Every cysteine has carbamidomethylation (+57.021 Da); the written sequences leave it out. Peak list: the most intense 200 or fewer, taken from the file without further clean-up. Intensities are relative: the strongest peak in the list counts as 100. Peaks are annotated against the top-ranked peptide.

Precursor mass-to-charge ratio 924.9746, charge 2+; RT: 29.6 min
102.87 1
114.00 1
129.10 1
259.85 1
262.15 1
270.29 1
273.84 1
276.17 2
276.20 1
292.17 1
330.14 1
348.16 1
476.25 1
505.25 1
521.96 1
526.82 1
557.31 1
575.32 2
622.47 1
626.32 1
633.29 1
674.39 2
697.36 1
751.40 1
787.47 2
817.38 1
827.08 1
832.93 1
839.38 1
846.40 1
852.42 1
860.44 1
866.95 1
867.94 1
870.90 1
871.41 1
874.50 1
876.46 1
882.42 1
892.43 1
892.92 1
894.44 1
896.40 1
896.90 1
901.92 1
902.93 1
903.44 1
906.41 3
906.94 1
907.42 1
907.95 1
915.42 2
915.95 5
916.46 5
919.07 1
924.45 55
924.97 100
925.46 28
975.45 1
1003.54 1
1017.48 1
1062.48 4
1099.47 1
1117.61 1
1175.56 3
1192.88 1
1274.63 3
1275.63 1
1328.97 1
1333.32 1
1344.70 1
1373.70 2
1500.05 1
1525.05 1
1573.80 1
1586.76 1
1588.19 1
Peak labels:
  276.17 y2
  633.29 y5
  846.40 y7
  975.45 y8
  1062.48 y9
  1175.56 y10
  1274.63 y11
  1373.70 y12
  751.40 y13 2+
  832.93 y14 2+
  876.46 y15 2+
  348.16 b3
  476.25 b4
  575.32 b5
  674.39 b6
  787.47 b7
  874.50 b8
  1003.54 b9
  1117.61 b10
  1344.70 b12
  1573.80 b14
  867.94 y15-NH3 2+
  330.14 b3-H2O
  557.31 b5-H2O
  915.95 precursor-H2O 2+
  924.97 precursor 2+
  292.17 internal YK
  916.46 precursor-H2O 2+ M+1
  925.46 precursor 2+ M+1
  1275.63 y11 M+1
Candidates:
#1 PSYKVVLSENVQNDTR (very high)
Modifications: none | Calculated mass: 1847.9377 Da | Matched intensity: 68% | Cleavages seen: 13 of 15

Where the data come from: Conditions of this sample: run type: standard. The fragmentation method was HCD. The sample consists of synthetic peptides.